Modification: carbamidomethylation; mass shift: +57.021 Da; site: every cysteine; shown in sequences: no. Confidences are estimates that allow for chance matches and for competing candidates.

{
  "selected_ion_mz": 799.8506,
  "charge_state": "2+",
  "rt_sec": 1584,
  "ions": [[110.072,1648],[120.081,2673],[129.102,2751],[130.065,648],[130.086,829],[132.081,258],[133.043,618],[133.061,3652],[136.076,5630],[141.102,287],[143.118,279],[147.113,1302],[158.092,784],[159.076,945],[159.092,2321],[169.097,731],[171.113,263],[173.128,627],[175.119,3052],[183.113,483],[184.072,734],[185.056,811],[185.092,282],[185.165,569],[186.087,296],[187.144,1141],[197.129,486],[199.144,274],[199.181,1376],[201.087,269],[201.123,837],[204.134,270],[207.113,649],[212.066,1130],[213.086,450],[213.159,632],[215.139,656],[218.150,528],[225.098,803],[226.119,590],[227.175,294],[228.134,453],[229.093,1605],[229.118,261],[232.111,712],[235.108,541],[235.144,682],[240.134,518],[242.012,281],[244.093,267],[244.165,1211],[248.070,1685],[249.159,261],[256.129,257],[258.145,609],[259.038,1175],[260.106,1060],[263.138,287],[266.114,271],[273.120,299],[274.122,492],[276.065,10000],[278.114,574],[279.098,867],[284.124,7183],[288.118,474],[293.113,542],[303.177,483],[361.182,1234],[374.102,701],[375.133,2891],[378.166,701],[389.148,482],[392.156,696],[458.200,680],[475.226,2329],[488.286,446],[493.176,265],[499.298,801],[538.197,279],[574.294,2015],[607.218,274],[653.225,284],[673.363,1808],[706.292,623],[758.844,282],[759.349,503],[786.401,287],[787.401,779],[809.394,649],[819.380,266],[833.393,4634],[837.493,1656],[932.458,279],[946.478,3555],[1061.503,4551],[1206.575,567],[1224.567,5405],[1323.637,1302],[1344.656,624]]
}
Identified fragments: 175.119: y1, 361.182: y3, 475.226: y4, 574.294: y5, 673.363: y6, 833.393: y7, 946.478: y8, 1061.503: y9, 1224.567: y10, 1323.637: y11, 276.065: b2, 375.133: b3, 538.197: b4, 653.225: b5, 158.092: y1-NH3, 458.200: y4-NH3, 248.070: a2, 199.144: internal VV, 201.123: internal DL-CO, 229.118: internal DL, 232.111: internal CV-CO, 235.144: internal VY-CO, 260.106: internal CV, 263.138: internal VY, 274.122: internal LC, 279.098: internal YD, 378.166: internal VYD, 389.148: internal DLC, 133.043: immonium C(cam), 136.076: immonium Y
Proposed sequence: DCVYDLCVVNGER
Assignment confidence: 0.99
Modifications: only the fixed ones; Elemental formula: C65H103N19O24S2; Monoisotopic mass: 1597.6865 Da; Precursor error: +0.1 ppm; Explained intensity: 50%; Bonds covered: 10 of 12; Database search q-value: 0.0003; Order taken from the database: D1-C2, G11-E12

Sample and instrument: The digestion used trypsin. Instrument: Q Exactive (fragmentation by HCD).